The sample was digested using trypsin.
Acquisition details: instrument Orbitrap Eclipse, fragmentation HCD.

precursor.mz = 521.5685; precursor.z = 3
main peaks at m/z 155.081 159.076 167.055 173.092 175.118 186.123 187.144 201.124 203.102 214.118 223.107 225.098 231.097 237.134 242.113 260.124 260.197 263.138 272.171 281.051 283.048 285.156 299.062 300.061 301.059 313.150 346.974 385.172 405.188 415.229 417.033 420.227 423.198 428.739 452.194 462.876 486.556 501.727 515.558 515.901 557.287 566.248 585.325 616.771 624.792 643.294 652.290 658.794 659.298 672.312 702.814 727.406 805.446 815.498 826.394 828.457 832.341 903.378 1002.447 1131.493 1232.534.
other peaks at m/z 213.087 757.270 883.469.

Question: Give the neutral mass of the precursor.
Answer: The expression (m/z − 1.00728) × 3 evaluates to 1561.684 Da.

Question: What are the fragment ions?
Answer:
260.20	y2 +LK
420.23	y3 +C(+57.02)
557.29	y4 +H
672.31	y5 +D
832.34	y6 +C(+57.02)
903.38	y7 +A
452.19	y7++
1002.45	y8 +V
501.73	y8++
1131.49	y9 +E
566.25	y9++
1232.53	y10 +T
616.77	y10++
652.29	y11++ +A
702.81	y12++ +T
159.08	b2 +SA
260.12	b3 +T
242.11	b3-H2O
313.15	b4-H2O
155.08	internal-AT-H2O
173.09	internal-AT
203.10	internal-TE-CO
213.09	internal-TE-H2O
231.10	internal-TE

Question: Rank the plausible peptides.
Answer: SATATEVAC(+57.02)DHC(+57.02)LK - almost certain

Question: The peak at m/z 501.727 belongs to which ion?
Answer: It is y8++ at m/z 501.727: the last 8 residues (VACDHCLK), charge 2+.

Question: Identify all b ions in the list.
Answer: b2 and b3.

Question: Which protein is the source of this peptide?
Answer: E3 ubiquitin/ISG15 ligase TRIM25 (I79_003959, G3H1D2), residues 642 to 655; it is shared, with other genes numbering 1.